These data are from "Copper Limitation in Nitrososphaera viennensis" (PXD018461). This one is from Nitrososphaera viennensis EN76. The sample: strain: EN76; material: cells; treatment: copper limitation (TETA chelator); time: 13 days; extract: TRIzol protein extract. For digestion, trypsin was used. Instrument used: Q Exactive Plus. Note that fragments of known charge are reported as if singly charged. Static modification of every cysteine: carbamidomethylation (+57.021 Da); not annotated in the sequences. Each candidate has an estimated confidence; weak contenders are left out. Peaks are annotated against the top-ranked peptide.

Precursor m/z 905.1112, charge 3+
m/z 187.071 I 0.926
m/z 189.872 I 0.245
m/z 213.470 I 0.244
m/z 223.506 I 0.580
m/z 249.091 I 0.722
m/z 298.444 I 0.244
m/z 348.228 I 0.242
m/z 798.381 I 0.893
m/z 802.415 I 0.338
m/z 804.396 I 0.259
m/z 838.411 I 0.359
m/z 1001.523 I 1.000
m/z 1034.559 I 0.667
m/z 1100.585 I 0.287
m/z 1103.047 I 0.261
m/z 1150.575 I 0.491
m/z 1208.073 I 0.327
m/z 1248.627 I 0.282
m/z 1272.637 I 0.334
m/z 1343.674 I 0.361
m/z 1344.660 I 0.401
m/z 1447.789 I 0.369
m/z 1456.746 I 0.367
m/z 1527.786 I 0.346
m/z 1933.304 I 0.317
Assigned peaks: y7 at 1001.523 | y8 +V at 1100.585 | y10 +GD at 1272.637 | y11 +A at 1343.674 | y12 +I at 1456.746 | y13 +A at 1527.786 | b2 +GE at 187.071 | b16-H2O++ at 798.381
Peptide call: GELDTYAEGLHAIAGDVYFQQFLR (prob. 0.90)
Mods: none
Monoisotopic mass: 2712.3184 Da
Precursor error: -2.4 ppm
Explained intensity: 42%
Bond coverage: 7 of 23
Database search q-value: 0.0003
Protein match: Uncharacterized protein (NVIE_004150, A0A060HG73)
Position in protein: 94-117
Neutral mass: 2712.312 Da
Residues the ladder does not order: G1-E2, L3-H11, G15-D16, Y18-R24